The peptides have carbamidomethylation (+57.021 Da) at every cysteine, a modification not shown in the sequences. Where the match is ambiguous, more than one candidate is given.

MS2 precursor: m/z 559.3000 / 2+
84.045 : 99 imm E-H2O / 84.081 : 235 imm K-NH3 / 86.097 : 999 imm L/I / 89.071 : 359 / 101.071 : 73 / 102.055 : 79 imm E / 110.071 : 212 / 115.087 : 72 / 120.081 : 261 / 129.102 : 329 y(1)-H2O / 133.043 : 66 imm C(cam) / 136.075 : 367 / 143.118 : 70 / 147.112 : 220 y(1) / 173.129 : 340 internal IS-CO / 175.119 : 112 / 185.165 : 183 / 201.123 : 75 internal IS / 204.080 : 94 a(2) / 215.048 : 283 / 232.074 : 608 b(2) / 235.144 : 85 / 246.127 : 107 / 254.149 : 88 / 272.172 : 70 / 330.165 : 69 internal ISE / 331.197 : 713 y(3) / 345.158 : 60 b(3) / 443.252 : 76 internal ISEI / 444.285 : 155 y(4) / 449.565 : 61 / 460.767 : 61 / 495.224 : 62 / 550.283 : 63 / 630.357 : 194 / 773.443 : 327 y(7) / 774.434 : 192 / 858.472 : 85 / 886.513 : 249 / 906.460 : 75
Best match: ACISEILPSK, probability 99%
Mods: only the fixed ones | Precursor error: +0.5 ppm | Explained intensity: 57% | Bonds covered: 5 of 9 | Measured neutral mass: 1116.585 Da | Order taken from the database: A1-C2, S4-I6, P8-S9

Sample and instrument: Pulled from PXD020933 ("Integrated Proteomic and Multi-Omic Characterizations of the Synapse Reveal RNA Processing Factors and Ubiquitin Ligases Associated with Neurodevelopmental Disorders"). Species listed for the study: Homo sapiens and Mus musculus. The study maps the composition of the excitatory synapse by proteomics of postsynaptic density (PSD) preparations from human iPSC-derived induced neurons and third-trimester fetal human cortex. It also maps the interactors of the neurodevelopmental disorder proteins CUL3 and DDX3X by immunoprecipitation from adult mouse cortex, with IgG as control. Recorded for this sample: material: fetal cortex; time: third trimester; extract: postsynaptic density fraction. Digest: trypsin. Acquisition details: instrument Q Exactive, fragmentation HCD.